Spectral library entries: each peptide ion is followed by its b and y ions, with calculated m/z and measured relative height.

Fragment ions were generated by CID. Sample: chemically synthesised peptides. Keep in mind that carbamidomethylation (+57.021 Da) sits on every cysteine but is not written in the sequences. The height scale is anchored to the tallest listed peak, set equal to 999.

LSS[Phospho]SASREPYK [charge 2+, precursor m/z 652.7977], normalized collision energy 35
201.123 ... 90 b2
310.176 ... 80 y2
390.206 ... 30 y6^2
407.229 ... 999 y3
425.725 ... 70 y7^2
455.154 ... 30 b4
469.241 ... 20 y8^2
498.213 ... 40 b9^2
536.271 ... 220 y4
552.740 ... 569 y9^2
579.745 ... 180 b10^2
596.256 ... 400 y10^2
613.223 ... 350 b6
692.373 ... 110 y5
769.324 ... 180 b7
779.405 ... 210 y6
850.442 ... 360 y7
898.367 ... 659 b8
1104.472 ... 30 y9
1158.483 ... 190 b10

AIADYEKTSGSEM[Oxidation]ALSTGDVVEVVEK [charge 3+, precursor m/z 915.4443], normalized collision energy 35
276.155 ... 28 y2
371.193 ... 55 b4
375.224 ... 153 y3
401.239 ... 28 y7^2
474.292 ... 125 y4
487.264 ... 28 y9^2
518.751 ... 28 b10^2
534.256 ... 42 b5
537.787 ... 55 y10^2
581.304 ... 55 y11^2
603.335 ... 180 y5
626.788 ... 28 b12^2
637.846 ... 42 y12^2
663.298 ... 111 b6
673.364 ... 55 y13^2
700.306 ... 250 b13^2
702.403 ... 347 y6
735.824 ... 624 b14^2
791.393 ... 97 b7
792.367 ... 943 b15^2
801.472 ... 139 y7
811.403 ... 69 y15^2
835.883 ... 278 b16^2
854.919 ... 125 y16^2
883.430 ... 319 y17^2
886.406 ... 291 b17^2
892.441 ... 153 b8
926.946 ... 42 y18^2
972.431 ... 111 b19^2
973.520 ... 999 y9
977.470 ... 125 y19^2
979.473 ... 139 b9
1021.965 ... 347 b20^2
1036.495 ... 139 b10
1041.517 ... 83 y20^2
1071.499 ... 153 b21^2
1074.568 ... 500 y10
1106.038 ... 55 y21^2
1123.527 ... 139 b11
1136.020 ... 139 b22^2
1161.600 ... 874 y11
1185.554 ... 472 b23^2
1187.570 ... 180 y22^2
1235.089 ... 291 b24^2
1245.084 ... 97 y23^2
1252.569 ... 111 b12
1274.684 ... 139 y12
1280.602 ... 153 y24^2
1299.610 ... 166 b25^2
1345.721 ... 69 y13
1399.605 ... 69 b13
1470.642 ... 83 b14
1492.756 ... 14 y14
1583.726 ... 55 b15

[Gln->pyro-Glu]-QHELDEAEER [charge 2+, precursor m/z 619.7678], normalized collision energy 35
175.119 ... 10 y1
249.098 ... 470 b2
304.162 ... 270 y2
378.141 ... 739 b3
433.204 ... 160 y3
491.225 ... 340 b4
504.241 ... 380 y4
564.252 ... 10 y9^2
606.252 ... 400 b5
633.284 ... 480 y5
735.294 ... 270 b6
748.311 ... 999 y6
806.332 ... 130 b7
861.395 ... 609 y7
935.374 ... 170 b8
990.437 ... 470 y8
1064.417 ... 60 b9